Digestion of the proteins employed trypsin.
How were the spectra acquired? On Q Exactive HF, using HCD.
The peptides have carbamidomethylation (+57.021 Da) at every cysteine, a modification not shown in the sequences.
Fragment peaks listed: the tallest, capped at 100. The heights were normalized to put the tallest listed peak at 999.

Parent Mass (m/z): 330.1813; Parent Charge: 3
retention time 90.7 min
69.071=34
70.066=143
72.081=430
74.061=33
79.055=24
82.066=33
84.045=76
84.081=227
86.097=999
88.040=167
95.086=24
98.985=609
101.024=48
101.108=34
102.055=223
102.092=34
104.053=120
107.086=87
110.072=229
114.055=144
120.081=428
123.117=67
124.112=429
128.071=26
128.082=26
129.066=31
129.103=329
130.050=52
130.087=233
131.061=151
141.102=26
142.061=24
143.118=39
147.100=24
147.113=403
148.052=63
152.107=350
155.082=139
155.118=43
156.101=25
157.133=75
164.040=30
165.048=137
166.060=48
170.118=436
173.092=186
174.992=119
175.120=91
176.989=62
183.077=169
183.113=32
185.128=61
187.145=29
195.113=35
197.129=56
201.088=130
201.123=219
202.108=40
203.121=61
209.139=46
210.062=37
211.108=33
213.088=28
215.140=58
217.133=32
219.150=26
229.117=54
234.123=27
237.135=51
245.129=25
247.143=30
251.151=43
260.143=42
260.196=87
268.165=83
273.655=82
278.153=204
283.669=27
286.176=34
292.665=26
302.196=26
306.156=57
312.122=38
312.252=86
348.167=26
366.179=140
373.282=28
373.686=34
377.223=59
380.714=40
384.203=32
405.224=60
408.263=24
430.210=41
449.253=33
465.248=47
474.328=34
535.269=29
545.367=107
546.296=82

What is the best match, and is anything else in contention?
{"DIHVFVMK": "high, 99%"}

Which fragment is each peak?
72.081 is immonium V, 74.061 is y1(2+), 84.081 is immonium K-NH3, 86.097 is immonium L/I, 88.040 is a1, 101.108 is immonium K, 104.053 is immonium M, 110.072 is immonium H, 120.081 is immonium F, 129.103 is y1-H2O, 130.087 is y1-NH3, 147.113 is y1, 201.123 is a2, 211.108 is b2-H2O, 229.117 is b2, 260.143 is y2-H2O, 278.153 is y2, 348.167 is b3-H2O, 366.179 is b3, 377.223 is y3, 380.714 is y6(2+), 384.203 is int HVF, 465.248 is b4

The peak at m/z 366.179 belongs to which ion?
The peak at m/z 366.179 comes from b3, that is, the first 3 residues (DIH), charge 1+.

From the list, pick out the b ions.
b2, b3 and b4.